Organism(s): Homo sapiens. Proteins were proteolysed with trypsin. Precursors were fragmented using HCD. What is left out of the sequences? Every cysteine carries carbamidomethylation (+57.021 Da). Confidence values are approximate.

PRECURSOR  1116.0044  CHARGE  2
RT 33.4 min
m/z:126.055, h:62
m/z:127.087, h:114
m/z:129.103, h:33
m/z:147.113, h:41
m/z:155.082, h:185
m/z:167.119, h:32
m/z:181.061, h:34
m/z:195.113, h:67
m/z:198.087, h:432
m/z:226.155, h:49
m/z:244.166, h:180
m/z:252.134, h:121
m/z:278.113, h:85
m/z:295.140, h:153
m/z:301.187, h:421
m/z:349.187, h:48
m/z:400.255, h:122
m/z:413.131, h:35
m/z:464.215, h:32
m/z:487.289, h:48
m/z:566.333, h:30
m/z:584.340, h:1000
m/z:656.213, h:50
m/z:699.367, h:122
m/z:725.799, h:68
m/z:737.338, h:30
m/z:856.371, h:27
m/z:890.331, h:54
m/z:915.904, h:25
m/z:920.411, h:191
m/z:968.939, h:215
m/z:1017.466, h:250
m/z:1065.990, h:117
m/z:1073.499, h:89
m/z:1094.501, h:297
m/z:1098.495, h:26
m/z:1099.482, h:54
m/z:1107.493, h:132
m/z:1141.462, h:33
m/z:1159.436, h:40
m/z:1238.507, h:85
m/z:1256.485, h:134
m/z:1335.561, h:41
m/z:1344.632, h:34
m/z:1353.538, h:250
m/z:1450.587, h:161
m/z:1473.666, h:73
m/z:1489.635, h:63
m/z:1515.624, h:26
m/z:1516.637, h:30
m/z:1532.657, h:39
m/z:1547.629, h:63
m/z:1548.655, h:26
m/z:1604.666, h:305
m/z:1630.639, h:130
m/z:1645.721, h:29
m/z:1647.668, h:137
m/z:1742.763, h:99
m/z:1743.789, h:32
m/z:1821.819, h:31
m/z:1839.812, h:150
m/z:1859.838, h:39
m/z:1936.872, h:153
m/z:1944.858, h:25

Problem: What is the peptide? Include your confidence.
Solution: [Carbamyl]-GPPPPPGDENREMDDPSVGPK
Posterior probability: 99%
Competing matches: -

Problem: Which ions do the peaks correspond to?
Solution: 127.087 (PG-CO internal), 129.103 (y1-H2O), 147.113 (y1), 155.082 (PG internal), 167.119 (PP-CO internal), 195.113 (PP internal), 198.087 (b2), 226.155 (y2-H2O), 244.166 (y2), 252.134 (PPG internal), 295.140 (b3), 301.187 (y3), 349.187 (PPPG internal), 400.255 (y4), 464.215 (PPPGD internal), 487.289 (y5), 566.333 (y6-H2O), 584.340 (y6), 699.367 (y7), 737.338 (y13++), 920.411 (y17++), 968.939 (y18++), 1017.466 (y19++), 1065.990 (y20++), 1107.493 (precursor-NH3++), 1344.632 (y12), 1473.666 (y13), 1515.624 (b14-NH3), 1516.637 (b14-NH3 M+1), 1532.657 (b14), 1630.639 (b15-NH3), 1645.721 (y15), 1647.668 (b15), 1742.763 (y16), 1821.819 (y17-H2O), 1839.812 (y17), 1936.872 (y18)

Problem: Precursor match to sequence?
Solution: From the calculated m/z, 1116.0053, an error of -0.8 ppm follows.

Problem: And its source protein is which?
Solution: Splicing factor 3B subunit 2 (SF3B2, Q13435), residues 248 to 268.

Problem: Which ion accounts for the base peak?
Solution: The peak at m/z 584.340 comes from y6, that is, the last 6 residues (PSVGPK), charge 1+.